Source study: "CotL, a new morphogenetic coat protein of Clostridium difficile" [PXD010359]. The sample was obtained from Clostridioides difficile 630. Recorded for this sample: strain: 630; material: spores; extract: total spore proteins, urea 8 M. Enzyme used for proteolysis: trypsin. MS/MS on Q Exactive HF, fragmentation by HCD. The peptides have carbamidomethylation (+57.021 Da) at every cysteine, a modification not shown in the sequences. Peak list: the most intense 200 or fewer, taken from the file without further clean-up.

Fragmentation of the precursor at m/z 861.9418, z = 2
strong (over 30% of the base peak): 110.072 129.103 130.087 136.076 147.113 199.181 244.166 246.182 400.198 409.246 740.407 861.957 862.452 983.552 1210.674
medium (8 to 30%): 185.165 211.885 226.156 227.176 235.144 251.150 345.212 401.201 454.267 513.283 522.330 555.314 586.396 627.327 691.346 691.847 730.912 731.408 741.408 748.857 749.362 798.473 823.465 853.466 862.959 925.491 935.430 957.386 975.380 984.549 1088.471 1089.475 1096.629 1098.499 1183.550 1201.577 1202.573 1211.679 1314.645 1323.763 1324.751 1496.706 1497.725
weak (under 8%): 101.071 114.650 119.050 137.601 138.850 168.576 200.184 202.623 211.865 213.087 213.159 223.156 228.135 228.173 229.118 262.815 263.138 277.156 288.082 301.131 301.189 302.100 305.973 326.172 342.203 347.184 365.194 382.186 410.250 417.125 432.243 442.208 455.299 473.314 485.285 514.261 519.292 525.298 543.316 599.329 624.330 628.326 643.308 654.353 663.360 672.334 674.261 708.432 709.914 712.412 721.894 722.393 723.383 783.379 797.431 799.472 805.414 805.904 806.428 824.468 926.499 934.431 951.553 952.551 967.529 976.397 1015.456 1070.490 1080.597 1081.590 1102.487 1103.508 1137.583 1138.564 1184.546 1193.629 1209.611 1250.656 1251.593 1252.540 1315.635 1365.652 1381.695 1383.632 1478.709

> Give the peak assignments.
147.113  y1 +K
246.182  y2 +V
409.246  y3 +Y
522.330  y4 +I
708.432  y6 +SV
823.465  y7 +D
951.553  y8 +K
1080.597  y9 +E
1381.695  y12 +GDE
691.346  y12(2+)
1496.706  y13 +D
748.857  y13(2+)
805.414  y14(2+) +I
227.176  b2 +LI
342.203  b3 +D
1015.456  b9
1102.487  b10 +S
1201.577  b11 +V
1314.645  b12 +I
129.103  y1-H2O
130.087  y1-NH3
228.173  y2-H2O
806.428  y7-NH3
1478.709  y13-H2O
442.208  b8-NH3(2+)
1183.550  b11-H2O
199.181  a2
288.082  int DGD
302.100  int GDE
417.125  int DGDE
136.076  imm. Y
200.184  a2 13C
410.250  y3 13C
691.847  y12(2+) 13C
749.362  y13(2+) 13C
824.468  y7 13C
952.551  y8 13C
1184.546  b11-H2O 13C
1202.573  b11 13C

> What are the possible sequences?
LIDGDEEKDSVIYVK [confident]

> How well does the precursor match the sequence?
The mass error is -1.9 ppm, as the calculated m/z is 861.9434.